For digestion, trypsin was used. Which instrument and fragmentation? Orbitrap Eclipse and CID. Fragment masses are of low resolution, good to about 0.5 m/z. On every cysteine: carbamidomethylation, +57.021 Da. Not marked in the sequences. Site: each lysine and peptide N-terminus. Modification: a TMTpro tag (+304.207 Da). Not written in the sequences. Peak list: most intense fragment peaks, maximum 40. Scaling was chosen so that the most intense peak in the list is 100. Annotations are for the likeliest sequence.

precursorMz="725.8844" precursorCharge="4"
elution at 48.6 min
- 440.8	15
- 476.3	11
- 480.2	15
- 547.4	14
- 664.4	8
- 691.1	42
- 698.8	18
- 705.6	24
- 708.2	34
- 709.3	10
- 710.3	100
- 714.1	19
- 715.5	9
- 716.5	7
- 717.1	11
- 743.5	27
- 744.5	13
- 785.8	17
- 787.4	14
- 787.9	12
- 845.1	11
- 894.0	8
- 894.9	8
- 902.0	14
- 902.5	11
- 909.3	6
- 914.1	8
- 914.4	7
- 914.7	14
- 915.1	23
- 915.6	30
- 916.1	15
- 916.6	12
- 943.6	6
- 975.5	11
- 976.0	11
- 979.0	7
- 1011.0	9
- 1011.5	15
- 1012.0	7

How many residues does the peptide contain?
Residues: 21.

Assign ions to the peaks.
902.5 -> y5, 787.9 -> y12++, 845.1 -> y13++, 902.0 -> y14++, 975.5 -> y15++, 1011.5 -> y16++, 547.4 -> b2, 743.5 -> b4, 440.8 -> b5++, 476.3 -> b6++, 664.4 -> b9++, 691.1 -> b10-H2O++, 715.5 -> a4, 785.8 -> b12++ or y19+++, 744.5 -> b4 iso1

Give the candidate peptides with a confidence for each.
LEPVHAM(ox)NDAATNQEGPKPTR
Confidence: 0.99